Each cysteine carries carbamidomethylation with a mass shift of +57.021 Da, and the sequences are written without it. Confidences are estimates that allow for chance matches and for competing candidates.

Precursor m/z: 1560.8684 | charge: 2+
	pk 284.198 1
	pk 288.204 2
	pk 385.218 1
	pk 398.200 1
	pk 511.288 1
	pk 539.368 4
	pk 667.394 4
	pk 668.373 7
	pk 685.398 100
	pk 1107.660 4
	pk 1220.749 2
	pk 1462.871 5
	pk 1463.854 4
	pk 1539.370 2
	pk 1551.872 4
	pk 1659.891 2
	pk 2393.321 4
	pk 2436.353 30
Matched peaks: 288.204: y(2); 685.398: y(6); 284.198: b(3); 539.368: b(5); 1107.660: b(11); 1220.749: b(12); 1462.871: b(14); 2436.353: b(24); 385.218: y(3)-NH3; 667.394: y(6)-H2O; 668.373: y(6)-NH3; 1551.872: parent-H2O^2+; 511.288: int PVSNL
Sequence: IGLVRPGTALELLEAQAATGFIVDPVSNLR (0.60) or none of these (0.40)
Neutral mass: 3119.722 Da

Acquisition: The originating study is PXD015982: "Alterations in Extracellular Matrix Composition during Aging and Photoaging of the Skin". Material from Homo sapiens was analysed. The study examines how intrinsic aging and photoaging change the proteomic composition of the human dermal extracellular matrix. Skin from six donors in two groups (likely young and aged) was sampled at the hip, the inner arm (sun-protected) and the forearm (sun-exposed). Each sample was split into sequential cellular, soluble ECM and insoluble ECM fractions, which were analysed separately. Conditions of this sample: material: skin, inner arm (sun-protected). Digestion enzyme: trypsin. The spectra were recorded on LTQ Orbitrap Velos.